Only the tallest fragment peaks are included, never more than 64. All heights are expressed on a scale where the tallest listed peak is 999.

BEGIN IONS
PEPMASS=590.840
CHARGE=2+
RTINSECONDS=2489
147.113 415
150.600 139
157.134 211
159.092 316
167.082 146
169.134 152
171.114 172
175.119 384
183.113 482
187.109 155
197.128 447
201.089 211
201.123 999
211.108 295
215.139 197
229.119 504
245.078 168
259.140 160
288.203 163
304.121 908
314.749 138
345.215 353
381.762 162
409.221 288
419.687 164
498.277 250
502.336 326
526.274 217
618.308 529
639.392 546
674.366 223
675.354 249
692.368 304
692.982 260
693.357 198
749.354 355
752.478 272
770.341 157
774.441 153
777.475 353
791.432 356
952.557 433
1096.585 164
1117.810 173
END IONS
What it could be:
1. EVEAIHTILR: 99%
Elemental formula: C52H89N15O16 | Theoretical neutral mass: 1179.6612 Da | Intensity explained: 30% | Backbone bonds with an ion: 6 of 9 | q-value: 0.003 | Precursor neutral mass: 1179.665 Da
Peak labels:
201.123 → a2
639.392 → y5
229.119 → b2
952.557 → y8
175.119 → y1
502.336 → y4
211.108 → b2-H2O
752.478 → y6
288.203 → y2
Likely also present: AVHTPSVVVEMGESPTK, 3+, precursor 589.97. Ions: y1 147.113, b2 171.114, y3 345.215, b4 409.221, y6 618.308, b7 692.368, y7 749.354

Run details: The biological material was derived from Bos taurus. The sample: material: anterior pituitary; time: 21 weeks of age. Proteins were cut into peptides with trypsin. For these measurements the instrument was Q Exactive HF and fragmentation was done by HCD.